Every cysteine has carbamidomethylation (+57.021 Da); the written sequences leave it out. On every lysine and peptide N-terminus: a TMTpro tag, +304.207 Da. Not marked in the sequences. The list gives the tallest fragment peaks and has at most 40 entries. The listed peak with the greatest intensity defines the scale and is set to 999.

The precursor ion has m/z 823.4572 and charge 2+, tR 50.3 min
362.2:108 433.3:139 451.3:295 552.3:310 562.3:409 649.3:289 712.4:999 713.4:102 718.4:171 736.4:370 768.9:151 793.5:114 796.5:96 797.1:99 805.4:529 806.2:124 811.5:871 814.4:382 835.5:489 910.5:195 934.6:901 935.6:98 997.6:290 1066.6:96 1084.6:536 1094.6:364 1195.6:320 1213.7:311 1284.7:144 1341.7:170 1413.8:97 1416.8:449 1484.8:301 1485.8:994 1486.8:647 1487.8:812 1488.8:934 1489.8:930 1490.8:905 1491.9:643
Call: GAESSVVCTK
Conf.: 0.99
Modifications: only the fixed ones
Theoretical neutral mass: 1644.9002 Da
Precursor mass error: -0.2 ppm
Bond coverage: 9 of 9
From protein: Probable subtilase-type protease inhibitor (sti, A0A291Q0S2)
Species: Streptomyces formicae
Observed mass: 1644.900 Da
Peptide ends: one end was not made by the enzyme
Matched peaks: 712.4 (y3), 934.6 (b7), 811.5 (y4), 1084.6 (y7), 835.5 (b6), 562.3 (b3), 814.4 (parent-H2O(2+)), 736.4 (b5), 1094.6 (b8), 1195.6 (b9), 1213.7 (y8), 552.3 (y2), 451.3 (y1), 997.6 (y6), 649.3 (b4), 910.5 (y5), 718.4 (b5-H2O), 1284.7 (y9), 433.3 (b2), 793.5 (y4-H2O), 362.2 (b1), 713.4 (y3 iso1), 935.6 (b7 iso1), 1066.6 (y7-H2O or a8)

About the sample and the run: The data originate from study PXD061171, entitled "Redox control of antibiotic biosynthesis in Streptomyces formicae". The sample was sourced from Streptomyces formicae. Digestion protease: trypsin. Instrument: Orbitrap Eclipse; fragmentation: CID. Fragment masses are of low resolution, good to about 0.5 m/z.